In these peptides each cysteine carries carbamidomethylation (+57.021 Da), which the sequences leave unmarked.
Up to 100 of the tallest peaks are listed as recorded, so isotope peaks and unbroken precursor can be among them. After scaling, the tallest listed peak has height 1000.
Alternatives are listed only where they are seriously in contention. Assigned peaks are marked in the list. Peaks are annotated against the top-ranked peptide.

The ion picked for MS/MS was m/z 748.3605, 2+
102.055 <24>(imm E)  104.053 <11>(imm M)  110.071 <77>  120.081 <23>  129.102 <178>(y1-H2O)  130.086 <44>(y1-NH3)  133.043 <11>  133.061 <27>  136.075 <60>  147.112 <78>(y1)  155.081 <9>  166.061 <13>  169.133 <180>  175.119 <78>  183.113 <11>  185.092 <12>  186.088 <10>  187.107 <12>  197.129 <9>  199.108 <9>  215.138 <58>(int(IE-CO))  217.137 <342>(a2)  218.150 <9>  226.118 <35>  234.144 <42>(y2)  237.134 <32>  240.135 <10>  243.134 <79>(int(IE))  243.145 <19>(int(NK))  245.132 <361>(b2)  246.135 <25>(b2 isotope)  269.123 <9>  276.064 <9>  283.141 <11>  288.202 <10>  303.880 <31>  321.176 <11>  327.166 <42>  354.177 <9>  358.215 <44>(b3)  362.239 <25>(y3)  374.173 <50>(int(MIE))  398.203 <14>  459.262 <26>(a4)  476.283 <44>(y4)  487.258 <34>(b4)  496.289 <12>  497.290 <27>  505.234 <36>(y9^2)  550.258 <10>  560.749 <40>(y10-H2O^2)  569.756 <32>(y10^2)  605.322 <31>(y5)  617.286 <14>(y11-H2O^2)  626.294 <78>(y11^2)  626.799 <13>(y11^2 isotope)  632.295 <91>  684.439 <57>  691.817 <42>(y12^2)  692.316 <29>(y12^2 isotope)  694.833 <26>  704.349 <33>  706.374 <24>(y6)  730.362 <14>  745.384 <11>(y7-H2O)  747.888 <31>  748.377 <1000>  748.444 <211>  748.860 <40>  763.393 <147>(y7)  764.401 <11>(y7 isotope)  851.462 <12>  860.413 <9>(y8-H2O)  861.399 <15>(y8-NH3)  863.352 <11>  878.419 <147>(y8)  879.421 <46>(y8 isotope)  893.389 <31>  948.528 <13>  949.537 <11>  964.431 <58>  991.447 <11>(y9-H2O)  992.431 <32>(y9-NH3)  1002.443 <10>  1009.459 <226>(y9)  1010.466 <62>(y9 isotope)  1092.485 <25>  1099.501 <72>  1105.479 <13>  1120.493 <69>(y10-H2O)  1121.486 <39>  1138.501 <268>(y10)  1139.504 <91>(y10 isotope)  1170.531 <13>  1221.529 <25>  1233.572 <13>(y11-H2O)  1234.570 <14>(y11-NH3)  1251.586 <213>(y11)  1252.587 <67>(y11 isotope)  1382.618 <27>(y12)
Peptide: LMIEMDGTENKSK
Chance of being right: 0.99
Elemental formula: C61H106N16O23S2; Precursor mass error: +0.4 ppm; Share of listed intensity explained: 55%; Protein match: Alpha-enolase (ENO1, P06733); Protein's organism: Homo sapiens; Order taken from the database: none

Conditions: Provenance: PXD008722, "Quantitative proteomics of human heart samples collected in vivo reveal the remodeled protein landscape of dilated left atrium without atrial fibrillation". The material is from Homo sapiens. Enzymatic digestion was performed using trypsin. Acquisition details: instrument Q Exactive, fragmentation HCD.